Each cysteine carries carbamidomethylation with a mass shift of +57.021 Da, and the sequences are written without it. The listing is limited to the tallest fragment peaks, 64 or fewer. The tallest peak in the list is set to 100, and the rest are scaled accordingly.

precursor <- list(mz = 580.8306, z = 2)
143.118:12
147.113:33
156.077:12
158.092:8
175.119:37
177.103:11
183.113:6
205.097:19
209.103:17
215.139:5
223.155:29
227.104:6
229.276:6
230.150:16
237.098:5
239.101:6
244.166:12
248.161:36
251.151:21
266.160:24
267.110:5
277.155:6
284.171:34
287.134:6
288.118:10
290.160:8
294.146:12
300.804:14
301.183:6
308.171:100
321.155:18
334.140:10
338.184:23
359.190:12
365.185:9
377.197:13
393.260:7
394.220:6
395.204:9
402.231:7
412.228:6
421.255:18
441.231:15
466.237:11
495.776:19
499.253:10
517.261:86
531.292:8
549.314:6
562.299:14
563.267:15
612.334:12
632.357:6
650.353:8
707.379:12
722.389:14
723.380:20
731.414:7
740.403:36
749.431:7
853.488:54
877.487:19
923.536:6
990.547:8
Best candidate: VAHIQTVQHK 99%
Mods: none; Elemental formula: C51H85N17O14; Calculated mass: 1159.6462 Da; Intensity explained: 51%; Bonds covered: 8 of 9; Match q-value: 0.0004; Source protein: Long-chain specific acyl-CoA dehydrogenase, mitochondrial (Acadl, P15650); Position in protein: 324-333; Protein's organism: Rattus norvegicus; Precursor neutral mass: 1159.647 Da; Order taken from the database: T6-V7
What each peak is:
143.118:12 = a2
147.113:33 = y1
156.077:12 = ?
158.092:8 = ?
175.119:37 = ?
177.103:11 = ?
183.113:6 = ?
205.097:19 = ?
209.103:17 = int AH
215.139:5 = ?
223.155:29 = int HI-CO
227.104:6 = ?
229.276:6 = ?
230.150:16 = ?
237.098:5 = ?
239.101:6 = ?
244.166:12 = ?
248.161:36 = ?
251.151:21 = int HI
266.160:24 = y2-H2O
267.110:5 = ?
277.155:6 = ?
284.171:34 = y2
287.134:6 = ?
288.118:10 = ?
290.160:8 = b3-H2O
294.146:12 = ?
300.804:14 = ?
301.183:6 = ?
308.171:100 = b3
321.155:18 = ?
334.140:10 = ?
338.184:23 = ?
359.190:12 = ?
365.185:9 = ?
377.197:13 = ?
393.260:7 = a4
394.220:6 = y3-H2O
395.204:9 = y3-NH3
402.231:7 = ?
412.228:6 = y3
421.255:18 = b4
441.231:15 = ?
466.237:11 = int TVQH
495.776:19 = y8²⁺
499.253:10 = ?
517.261:86 = ?
531.292:8 = y9²⁺
549.314:6 = b5
562.299:14 = ?
563.267:15 = ?
612.334:12 = ?
632.357:6 = b6-H2O
650.353:8 = ?
707.379:12 = ?
722.389:14 = y6-H2O
723.380:20 = y6-NH3
731.414:7 = b7-H2O
740.403:36 = y6
749.431:7 = b7
853.488:54 = y7
877.487:19 = b8
923.536:6 = ?
990.547:8 = y8

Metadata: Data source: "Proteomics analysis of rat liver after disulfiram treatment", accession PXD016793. The sample is from Rattus norvegicus. Conditions of this sample: strain: Sprague-Dawley; material: liver; treatment: none (standard diet alone); dose: 0 mg/kg body weight; medium: standard diet; time: 12 weeks. Enzyme: trypsin. The spectra come from Q Exactive, and fragmentation was by HCD.